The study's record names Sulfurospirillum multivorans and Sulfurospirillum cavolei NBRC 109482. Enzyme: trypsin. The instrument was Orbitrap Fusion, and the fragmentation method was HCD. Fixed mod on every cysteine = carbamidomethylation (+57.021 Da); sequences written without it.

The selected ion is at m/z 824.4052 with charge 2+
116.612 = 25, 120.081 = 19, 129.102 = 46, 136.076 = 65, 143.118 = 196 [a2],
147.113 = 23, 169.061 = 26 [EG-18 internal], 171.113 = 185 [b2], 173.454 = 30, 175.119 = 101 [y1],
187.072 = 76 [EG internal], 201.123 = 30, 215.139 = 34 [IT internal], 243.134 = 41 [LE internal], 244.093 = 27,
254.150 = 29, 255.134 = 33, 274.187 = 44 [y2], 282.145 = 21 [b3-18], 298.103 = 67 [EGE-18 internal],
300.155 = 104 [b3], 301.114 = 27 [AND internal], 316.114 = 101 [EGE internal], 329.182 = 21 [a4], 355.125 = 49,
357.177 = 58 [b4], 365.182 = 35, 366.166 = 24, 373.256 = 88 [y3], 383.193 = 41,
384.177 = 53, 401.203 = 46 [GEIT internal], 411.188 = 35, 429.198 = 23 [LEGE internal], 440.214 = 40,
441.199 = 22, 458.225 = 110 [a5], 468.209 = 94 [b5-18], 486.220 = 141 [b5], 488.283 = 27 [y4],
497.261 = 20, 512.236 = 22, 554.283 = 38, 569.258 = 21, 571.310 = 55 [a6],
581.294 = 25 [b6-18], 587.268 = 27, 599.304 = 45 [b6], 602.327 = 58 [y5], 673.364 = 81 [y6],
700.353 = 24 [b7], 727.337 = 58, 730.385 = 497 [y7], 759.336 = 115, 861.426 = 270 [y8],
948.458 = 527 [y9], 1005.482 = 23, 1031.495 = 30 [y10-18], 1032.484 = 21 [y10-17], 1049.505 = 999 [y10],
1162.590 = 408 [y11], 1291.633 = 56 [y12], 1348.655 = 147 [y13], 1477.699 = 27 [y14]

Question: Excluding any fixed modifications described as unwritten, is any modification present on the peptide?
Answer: Modifications to report: none.

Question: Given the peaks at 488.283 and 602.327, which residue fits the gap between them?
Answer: Gap: 114.044 | Match: asparagine (N) | Residue mass: 114.043

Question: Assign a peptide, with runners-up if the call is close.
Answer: GLEGEITSMGANDVVR (99%)